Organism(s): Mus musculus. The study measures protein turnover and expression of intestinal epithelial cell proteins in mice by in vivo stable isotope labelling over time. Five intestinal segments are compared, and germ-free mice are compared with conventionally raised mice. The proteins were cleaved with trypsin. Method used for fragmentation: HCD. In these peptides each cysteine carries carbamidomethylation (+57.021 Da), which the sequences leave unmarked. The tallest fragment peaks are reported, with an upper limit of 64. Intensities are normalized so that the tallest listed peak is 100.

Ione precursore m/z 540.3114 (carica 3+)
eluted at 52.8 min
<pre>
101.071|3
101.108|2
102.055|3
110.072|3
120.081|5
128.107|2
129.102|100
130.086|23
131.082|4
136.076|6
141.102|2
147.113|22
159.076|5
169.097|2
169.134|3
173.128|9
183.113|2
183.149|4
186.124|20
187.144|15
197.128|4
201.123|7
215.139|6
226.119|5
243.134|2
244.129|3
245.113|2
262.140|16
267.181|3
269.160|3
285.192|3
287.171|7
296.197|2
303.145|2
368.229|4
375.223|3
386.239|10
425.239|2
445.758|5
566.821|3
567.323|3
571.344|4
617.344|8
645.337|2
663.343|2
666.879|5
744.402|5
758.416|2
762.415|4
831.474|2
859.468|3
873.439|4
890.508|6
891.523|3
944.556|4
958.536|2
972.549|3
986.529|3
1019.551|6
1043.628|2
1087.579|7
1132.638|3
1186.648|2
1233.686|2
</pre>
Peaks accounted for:
imm K: 101.108
imm E: 102.055
y_1-H2O: 129.102
y_1-NH3: 130.086
a_2: 131.082
imm Y: 136.076
y_1: 147.113
b_2: 159.076
y_2-H2O: 244.129
y_2-NH3: 245.113
y_2: 262.140
b_3-H2O: 269.160
int GKV: 285.192
b_3: 287.171
b_4-H2O: 368.229
y_3: 375.223
b_4: 386.239
int PVID: 425.239
y_7++: 445.758
y_9++: 566.821
y_9++ 13C: 567.323
y_5: 571.344
y_10++: 617.344
y_11++: 666.879
y_7: 890.508
y_8: 1019.551
y_9: 1132.638
y_10: 1233.686
Match: TGKVTLEYRPVIDK
ID confidence: 99%
Monoisotopic mass: 1617.9090 Da
Mass error: +2.1 ppm
Backbone bonds with an ion: 10 of 13
Source protein: Succinate dehydrogenase [ubiquinone] flavoprotein subunit, mitochondrial (Sdha, Q8K2B3)
Position in protein: 634-647
Protein's organism: Mus musculus
Measured neutral mass: 1617.912 Da